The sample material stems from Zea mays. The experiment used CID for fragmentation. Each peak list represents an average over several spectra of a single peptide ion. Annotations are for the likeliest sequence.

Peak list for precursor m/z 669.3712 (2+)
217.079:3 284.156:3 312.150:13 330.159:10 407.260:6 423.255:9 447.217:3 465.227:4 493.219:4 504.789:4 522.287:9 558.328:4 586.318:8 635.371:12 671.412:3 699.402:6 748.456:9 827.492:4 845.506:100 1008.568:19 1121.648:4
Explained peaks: 217.079 b2; 312.150 b3-H2O; 330.159 b3; 407.260 y3; 423.255 y7++; 465.227 a4; 493.219 b4; 504.789 y8++; 522.287 y4; 586.318 internal PLLN(deam)F; 635.371 y5; 699.402 internal PLLN(deam)FL; 748.456 y6; 845.506 y7; 1008.568 y8; 1121.648 y9
Peptide candidates:
- ESLYPLLN(deam)FLK [99%]
Chemical formula: C65H100N12O18; Share of listed intensity explained: 92%; Taxon: Zea mays